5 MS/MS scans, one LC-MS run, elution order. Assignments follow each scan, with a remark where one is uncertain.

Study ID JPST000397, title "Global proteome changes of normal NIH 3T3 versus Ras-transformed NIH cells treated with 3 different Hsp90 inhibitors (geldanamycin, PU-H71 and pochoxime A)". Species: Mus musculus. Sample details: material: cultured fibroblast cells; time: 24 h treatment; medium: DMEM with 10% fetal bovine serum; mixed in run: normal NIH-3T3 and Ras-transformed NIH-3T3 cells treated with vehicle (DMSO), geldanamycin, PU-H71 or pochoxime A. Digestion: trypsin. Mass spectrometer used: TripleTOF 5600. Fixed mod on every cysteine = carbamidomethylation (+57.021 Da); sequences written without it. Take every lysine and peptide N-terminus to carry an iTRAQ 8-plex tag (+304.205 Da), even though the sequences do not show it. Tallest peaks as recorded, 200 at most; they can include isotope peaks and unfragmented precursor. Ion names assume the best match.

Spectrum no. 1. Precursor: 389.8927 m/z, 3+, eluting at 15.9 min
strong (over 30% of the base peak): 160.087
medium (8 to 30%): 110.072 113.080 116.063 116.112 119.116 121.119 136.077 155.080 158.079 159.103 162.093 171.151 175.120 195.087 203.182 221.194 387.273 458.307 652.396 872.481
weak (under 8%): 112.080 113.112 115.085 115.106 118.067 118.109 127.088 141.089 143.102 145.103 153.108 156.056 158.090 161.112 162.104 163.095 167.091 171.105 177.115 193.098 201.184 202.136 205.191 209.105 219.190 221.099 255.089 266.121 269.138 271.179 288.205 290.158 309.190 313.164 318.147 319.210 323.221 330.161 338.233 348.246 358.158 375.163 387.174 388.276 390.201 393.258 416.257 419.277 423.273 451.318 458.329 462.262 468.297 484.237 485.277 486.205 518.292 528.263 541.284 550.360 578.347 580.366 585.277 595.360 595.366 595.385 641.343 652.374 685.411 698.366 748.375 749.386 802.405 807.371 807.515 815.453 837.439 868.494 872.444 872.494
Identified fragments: 113.112 (reporter), 115.106 (reporter), 116.112 (reporter), 118.109 (reporter), 119.116 (reporter), 121.119 (reporter), 175.120 (y1+), 271.179 (y2-NH3+), 288.205 (y2+), 309.190 (y5++), 387.273 (y3+), 388.276 (y3+ 13C), 652.374 (b3+)
Suggested sequence: VM[Oxidation]TEVLR 0.55

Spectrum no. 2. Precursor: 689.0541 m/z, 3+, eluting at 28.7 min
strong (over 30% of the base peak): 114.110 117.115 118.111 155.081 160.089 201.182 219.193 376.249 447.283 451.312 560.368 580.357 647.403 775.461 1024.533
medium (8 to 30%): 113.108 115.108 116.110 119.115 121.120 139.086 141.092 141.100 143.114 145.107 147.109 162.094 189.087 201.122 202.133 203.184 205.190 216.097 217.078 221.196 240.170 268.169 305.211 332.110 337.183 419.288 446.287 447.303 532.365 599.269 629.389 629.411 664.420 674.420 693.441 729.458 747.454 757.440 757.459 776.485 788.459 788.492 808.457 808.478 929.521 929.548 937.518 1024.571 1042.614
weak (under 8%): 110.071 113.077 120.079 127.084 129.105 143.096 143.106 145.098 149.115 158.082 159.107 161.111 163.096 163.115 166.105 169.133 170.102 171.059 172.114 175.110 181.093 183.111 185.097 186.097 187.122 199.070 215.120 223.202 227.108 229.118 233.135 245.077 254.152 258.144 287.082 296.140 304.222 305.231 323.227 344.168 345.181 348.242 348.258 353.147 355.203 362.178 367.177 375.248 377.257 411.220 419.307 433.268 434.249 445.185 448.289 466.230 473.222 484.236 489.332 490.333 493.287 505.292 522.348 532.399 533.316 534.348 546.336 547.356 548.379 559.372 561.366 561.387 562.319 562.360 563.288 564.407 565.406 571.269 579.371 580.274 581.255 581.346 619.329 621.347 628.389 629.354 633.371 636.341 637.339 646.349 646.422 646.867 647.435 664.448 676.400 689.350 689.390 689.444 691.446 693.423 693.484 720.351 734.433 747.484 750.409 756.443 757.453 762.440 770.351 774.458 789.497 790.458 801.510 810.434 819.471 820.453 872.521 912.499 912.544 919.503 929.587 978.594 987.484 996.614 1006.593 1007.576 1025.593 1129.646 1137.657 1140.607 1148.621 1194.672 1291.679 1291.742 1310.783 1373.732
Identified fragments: none
Suggested sequence: not identified

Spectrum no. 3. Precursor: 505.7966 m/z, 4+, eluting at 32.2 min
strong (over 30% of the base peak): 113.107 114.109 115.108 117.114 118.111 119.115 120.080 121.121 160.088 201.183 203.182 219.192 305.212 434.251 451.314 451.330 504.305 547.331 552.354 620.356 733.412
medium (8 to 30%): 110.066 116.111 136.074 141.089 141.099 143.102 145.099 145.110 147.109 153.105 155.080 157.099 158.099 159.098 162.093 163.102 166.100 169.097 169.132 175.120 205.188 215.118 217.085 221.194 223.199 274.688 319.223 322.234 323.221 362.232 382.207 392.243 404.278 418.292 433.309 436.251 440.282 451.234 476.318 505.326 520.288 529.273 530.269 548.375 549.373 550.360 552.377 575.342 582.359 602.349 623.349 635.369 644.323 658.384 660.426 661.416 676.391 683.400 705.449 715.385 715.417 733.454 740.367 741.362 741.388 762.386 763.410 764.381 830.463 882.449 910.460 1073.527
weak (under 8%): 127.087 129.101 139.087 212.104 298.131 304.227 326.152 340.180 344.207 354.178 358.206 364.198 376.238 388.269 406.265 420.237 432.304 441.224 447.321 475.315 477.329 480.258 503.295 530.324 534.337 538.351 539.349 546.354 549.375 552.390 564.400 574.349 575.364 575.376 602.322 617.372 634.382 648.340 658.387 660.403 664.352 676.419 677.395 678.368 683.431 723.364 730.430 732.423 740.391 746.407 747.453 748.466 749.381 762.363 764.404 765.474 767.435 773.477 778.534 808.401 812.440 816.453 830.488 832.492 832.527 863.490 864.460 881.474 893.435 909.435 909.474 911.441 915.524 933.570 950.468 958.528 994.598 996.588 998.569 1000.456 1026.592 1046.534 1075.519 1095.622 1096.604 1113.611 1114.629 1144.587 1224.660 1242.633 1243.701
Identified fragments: 113.107 (reporter), 114.109 (reporter), 115.108 (reporter), 116.111 (reporter), 117.114 (reporter), 118.111 (reporter), 119.115 (reporter), 121.121 (reporter), 305.212 (cleaved tag), 406.265 (a1+), 434.251 (b1+), 451.314 (y1+), 547.331 (b2+), 552.377 (y2+), 658.384 (b3-H2O+), 676.391 (b3+), 677.395 (b3+ 13C), 678.368 (b6++), 763.410 (b4+)
Suggested sequence: ELESCKLTK 0.60

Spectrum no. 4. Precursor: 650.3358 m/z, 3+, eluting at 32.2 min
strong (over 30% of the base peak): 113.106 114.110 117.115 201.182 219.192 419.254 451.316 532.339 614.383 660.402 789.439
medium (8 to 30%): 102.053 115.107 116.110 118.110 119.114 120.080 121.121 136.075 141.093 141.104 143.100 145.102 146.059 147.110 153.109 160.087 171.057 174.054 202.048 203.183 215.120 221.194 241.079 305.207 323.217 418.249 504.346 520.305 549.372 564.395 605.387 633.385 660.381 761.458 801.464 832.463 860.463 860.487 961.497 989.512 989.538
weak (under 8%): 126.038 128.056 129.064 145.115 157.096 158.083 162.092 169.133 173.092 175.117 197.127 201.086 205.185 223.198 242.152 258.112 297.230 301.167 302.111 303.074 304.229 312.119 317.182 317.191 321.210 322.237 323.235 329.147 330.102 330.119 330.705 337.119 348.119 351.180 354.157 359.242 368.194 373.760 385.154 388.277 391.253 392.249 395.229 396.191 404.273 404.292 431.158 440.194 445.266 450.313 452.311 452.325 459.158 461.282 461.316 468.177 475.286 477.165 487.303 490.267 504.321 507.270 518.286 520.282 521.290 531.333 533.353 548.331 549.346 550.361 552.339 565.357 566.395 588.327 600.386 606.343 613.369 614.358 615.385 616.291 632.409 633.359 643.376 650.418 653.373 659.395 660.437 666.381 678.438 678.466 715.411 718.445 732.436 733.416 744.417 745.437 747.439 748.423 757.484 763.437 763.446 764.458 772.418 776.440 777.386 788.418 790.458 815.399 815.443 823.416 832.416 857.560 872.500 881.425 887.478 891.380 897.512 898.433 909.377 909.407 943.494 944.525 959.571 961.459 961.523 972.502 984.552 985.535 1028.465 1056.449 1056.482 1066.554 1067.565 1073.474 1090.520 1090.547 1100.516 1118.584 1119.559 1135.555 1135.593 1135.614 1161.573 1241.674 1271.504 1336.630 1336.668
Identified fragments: none
Suggested sequence: none found

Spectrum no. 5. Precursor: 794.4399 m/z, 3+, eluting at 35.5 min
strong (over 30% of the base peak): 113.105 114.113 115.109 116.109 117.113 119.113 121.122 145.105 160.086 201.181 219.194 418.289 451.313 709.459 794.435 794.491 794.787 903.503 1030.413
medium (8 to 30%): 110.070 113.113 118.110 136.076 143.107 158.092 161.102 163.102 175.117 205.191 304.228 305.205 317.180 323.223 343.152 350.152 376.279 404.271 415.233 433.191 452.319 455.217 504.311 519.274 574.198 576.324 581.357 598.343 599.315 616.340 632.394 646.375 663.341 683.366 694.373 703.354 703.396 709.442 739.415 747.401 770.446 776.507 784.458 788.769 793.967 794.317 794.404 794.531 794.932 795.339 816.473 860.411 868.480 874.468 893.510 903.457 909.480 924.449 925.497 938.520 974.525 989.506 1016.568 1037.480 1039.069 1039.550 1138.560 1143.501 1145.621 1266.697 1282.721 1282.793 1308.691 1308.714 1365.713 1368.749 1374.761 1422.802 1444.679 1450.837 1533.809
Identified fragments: 113.105 (reporter), 113.113 (reporter), 114.113 (reporter), 115.109 (reporter), 116.109 (reporter), 117.113 (reporter), 118.110 (reporter), 119.113 (reporter), 121.122 (reporter), 136.076 (imm. Y), 158.092 (y1-NH3+), 175.117 (y1+), 376.279 (a1+), 599.315 (y6-NH3+), 616.340 (y6+), 632.394 (b3+), 683.366 (b9++), 788.769 (p-NH3+++), 794.435 (p+++), 816.473 (y8+), 874.468 (b13-H2O++), 903.503 (y9+), 924.449 (y17-NH3++), 989.506 (y18++), 1016.568 (y10+), 1145.621 (y11+), 1308.691 (y12+), 1365.713 (b9+)
Suggested sequence: VIDREGVYEISLSPTGVSR 0.90